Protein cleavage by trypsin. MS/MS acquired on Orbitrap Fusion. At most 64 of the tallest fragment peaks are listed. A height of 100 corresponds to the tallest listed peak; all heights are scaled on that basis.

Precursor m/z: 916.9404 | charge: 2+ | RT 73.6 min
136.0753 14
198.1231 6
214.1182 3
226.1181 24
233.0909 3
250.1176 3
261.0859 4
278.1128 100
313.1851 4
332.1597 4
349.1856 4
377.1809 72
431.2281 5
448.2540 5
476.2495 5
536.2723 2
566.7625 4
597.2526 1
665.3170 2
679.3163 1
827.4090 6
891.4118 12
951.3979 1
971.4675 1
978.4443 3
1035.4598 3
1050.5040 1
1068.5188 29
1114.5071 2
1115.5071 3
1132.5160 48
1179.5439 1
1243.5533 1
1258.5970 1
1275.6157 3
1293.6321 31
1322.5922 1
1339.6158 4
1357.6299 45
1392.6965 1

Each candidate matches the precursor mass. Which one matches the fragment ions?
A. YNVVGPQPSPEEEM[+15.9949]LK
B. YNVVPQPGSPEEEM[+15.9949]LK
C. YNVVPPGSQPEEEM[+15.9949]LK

B - YNVVPQPGSPEEEM[+15.9949]LK. Matched b and y fragment ions: 9 for A, 12 for B and 8 for C.

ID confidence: 99%
Annotated peaks: Y immonium = 136.0753, int PQ-CO = 198.1231, int NV = 214.1182, int PQ = 226.1181, a2 = 250.1176, b2-NH3 = 261.0859, b2 = 278.1128, int NVV = 313.1851, a3 = 349.1856, b3 = 377.1809, a4 = 448.2540, b4 = 476.2495, y4 = 536.2723, y10 2+ = 566.7625, int PGSPEE = 597.2526, y5 = 665.3170, y12 2+ = 679.3163, y7-CH4SO = 827.4090, y7 = 891.4118, y9-CH4SO = 971.4675, y8 = 978.4443, y9 = 1035.4598, y10-CH4SO = 1068.5188, y10-H2O = 1114.5071, y10-H2O isotope = 1115.5071, y10 = 1132.5160, y11-NH3 = 1243.5533, y12-CH4SO = 1293.6321, y12-H2O = 1339.6158, y12 = 1357.6299, y13-CH4SO = 1392.6965